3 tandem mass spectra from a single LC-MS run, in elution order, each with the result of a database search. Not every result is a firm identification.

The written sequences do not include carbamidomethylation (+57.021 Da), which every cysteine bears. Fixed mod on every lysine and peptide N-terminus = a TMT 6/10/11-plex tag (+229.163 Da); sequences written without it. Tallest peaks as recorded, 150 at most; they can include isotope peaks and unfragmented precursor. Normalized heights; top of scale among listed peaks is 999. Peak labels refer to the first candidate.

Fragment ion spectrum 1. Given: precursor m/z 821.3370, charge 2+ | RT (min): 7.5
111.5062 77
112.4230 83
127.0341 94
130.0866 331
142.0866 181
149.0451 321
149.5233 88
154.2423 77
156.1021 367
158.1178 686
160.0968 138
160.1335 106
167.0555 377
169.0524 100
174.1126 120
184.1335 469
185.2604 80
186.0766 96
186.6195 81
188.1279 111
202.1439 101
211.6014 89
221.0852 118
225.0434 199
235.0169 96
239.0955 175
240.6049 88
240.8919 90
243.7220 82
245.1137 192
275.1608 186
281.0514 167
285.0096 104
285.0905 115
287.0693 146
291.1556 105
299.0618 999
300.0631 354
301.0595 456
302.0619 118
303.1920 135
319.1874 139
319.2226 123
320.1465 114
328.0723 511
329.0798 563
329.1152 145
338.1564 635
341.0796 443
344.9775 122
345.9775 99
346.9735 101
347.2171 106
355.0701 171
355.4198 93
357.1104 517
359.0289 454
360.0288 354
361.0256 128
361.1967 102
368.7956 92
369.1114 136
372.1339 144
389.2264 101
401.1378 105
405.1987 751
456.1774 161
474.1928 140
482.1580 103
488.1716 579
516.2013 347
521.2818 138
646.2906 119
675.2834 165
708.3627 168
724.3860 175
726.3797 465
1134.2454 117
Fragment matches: -
Top candidate: no confident match

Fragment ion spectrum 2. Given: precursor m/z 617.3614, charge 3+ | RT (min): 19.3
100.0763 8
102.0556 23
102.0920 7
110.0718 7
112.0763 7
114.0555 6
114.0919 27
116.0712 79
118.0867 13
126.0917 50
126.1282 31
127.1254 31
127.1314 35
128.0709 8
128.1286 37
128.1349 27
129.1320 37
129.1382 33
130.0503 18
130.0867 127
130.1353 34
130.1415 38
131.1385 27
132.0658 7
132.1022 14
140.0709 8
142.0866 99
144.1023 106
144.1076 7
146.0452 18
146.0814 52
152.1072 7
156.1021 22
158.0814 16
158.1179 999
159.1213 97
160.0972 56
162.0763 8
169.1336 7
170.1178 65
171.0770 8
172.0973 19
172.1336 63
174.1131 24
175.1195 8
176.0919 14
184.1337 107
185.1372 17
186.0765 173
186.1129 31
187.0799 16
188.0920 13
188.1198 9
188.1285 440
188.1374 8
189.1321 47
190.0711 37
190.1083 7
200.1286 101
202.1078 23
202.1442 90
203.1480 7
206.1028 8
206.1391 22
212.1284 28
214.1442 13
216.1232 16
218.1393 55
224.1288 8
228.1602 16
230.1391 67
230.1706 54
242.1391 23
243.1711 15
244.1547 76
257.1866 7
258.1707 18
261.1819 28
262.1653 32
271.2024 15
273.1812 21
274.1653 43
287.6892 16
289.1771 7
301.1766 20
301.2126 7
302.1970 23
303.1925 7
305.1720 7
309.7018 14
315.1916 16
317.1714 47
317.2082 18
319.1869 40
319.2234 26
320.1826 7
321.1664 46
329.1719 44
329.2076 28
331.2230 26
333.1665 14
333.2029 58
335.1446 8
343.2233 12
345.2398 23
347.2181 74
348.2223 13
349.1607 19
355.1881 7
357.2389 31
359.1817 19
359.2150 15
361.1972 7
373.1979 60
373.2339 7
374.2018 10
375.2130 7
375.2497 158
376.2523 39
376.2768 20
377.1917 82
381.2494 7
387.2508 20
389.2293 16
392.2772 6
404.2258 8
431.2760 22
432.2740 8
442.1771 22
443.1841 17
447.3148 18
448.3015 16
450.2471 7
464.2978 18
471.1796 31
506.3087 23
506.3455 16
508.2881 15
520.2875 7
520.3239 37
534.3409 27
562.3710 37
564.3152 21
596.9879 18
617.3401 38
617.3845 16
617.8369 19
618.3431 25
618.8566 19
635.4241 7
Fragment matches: -
Top candidate: no reliable match

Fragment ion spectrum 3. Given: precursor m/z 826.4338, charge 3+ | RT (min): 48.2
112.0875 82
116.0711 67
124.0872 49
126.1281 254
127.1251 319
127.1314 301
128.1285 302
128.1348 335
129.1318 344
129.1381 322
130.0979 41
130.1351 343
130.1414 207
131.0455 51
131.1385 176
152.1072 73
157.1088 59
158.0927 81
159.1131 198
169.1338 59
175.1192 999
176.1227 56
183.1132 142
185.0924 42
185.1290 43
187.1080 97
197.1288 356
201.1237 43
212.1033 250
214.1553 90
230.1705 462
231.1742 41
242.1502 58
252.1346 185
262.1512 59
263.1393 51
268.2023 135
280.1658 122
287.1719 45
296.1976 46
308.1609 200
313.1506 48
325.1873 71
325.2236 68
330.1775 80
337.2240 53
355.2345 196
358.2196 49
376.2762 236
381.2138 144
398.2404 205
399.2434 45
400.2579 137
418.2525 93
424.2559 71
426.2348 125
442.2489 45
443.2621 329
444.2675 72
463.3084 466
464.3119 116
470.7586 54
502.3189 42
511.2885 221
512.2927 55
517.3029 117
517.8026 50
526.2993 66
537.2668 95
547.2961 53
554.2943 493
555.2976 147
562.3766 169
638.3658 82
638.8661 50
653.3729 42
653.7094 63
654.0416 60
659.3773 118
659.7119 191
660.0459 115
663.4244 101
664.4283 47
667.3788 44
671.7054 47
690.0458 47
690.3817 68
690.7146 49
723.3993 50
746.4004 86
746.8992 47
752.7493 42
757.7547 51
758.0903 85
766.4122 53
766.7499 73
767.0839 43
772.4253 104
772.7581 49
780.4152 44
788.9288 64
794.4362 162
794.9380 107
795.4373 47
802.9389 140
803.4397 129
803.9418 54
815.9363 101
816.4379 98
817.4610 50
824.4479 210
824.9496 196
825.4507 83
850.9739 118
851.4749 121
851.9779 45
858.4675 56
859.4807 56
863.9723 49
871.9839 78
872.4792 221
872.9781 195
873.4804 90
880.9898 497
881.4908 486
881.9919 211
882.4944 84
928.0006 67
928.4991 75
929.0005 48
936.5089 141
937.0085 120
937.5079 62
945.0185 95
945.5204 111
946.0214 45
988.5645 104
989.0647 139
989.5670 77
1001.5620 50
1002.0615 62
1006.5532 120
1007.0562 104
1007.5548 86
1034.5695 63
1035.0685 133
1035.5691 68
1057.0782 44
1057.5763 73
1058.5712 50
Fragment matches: -
Top candidate: none found

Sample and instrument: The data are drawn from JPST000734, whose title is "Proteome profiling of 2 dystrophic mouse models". Organism(s): Mus musculus. Experimental condition: strain: C57BL/6 background; material: tibialis anterior muscle; health: mixed: healthy and Duchenne muscular dystrophy models; time: 16 weeks of age; multiplexed genotypes: wild type, mdx, mdx52 (3 mice each); fraction: IEF fraction 40. The digest was prepared with trypsin. MS instrument: Q Exactive | fragmentation: HCD.